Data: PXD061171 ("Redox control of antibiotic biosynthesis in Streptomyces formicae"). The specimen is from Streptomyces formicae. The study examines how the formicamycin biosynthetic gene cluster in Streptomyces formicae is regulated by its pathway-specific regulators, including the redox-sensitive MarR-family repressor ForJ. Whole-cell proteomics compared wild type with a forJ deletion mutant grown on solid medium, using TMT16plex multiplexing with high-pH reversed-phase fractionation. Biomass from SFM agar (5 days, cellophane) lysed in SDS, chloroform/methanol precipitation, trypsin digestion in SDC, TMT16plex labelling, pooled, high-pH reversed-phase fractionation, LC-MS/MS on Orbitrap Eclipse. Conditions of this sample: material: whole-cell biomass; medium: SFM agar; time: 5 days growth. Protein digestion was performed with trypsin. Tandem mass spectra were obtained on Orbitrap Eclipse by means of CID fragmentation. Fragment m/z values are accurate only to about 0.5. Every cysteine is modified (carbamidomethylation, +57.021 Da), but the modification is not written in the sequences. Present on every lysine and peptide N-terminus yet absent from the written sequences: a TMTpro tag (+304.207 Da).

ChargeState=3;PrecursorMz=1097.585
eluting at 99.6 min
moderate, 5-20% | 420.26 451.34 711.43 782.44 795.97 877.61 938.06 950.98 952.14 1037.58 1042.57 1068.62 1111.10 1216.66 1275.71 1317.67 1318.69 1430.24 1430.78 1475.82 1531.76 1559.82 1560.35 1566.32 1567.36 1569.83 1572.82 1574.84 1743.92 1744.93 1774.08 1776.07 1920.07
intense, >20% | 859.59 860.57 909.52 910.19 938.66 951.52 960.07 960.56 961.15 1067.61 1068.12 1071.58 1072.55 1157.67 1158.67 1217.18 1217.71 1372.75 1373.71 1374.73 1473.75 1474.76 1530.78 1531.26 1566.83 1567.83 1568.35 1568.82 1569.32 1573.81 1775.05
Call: QFMAFIDKEVTPGFPDGLTIQDGR
Conf.: 99%
Mods: only the fixed ones; Elemental formula: C137[13C]14H234N32[15N]4O43S; Bonds covered: 11 of 23; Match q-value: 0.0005; Protein: Lipoprotein, putative (KY5_1926, A0A291Q681); Protein's organism: Streptomyces formicae; Observed mass: 3289.733 Da
Peak identities: 711.43 [b3]; 782.44 [b4]; 859.59 [y8]; 909.52 [b10^2]; 960.07 [b11^2]; 1042.57 [b6]; 1067.61 [y17^2]; 1071.58 [y10]; 1072.55 [y10 13C]; 1111.10 [b14^2]; 1157.67 [b7]; 1158.67 [b7 13C]; 1216.66 [b16^2]; 1275.71 [y12]; 1372.75 [y13]; 1373.71 [y13 13C]; 1473.75 [y14]; 1474.76 [y14 13C]; 1530.78 [b22^2]; 1572.82 [y15]